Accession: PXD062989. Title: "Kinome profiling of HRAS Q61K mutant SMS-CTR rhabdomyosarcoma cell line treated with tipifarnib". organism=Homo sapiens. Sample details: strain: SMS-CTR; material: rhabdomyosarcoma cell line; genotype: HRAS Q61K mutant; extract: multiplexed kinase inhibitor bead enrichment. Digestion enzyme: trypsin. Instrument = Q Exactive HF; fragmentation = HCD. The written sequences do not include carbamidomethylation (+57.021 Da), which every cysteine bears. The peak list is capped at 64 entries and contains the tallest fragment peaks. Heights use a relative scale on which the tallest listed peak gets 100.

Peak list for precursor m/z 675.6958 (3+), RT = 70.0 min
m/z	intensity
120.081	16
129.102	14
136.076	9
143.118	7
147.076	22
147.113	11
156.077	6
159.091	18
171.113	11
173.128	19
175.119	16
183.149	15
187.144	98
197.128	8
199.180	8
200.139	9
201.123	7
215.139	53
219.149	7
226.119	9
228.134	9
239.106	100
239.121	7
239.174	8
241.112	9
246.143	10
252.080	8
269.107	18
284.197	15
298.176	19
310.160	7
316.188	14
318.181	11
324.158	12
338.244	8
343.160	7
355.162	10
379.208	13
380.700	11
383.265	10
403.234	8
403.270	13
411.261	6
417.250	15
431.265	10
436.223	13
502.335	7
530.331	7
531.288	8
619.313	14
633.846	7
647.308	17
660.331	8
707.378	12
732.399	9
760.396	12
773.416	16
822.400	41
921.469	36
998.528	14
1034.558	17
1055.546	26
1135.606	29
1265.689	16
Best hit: MHLAGHLPLGPQLEQLDR (near certain)
Mods: none | Mass error: +1.5 ppm | Matched intensity: 21% | Bond coverage: 10 of 17 | Organism: Homo sapiens | Precursor neutral mass: 2024.066 Da | Order taken from the database: M1-H2, L3-H6, P8-L9, P11-Q12, L16-D17
Assigned peaks:
175.119	y1
241.112	a2
269.107	b2
324.158	b6 2+
380.700	b7 2+
403.234	y3
531.288	y4
619.313	a6
647.308	b6
660.331	y5
732.399	a7
760.396	b7
773.416	y6
998.528	y8
1055.546	y9
1265.689	y11
Another precursor seems to contribute: TLTIVDTGIGMTK/2 at m/z 675.37, with y1 147.113, b2 215.139, b3 316.188, y4 436.223, y7 707.378, y8 822.400, y9 921.469, y10 1034.558, y11 1135.606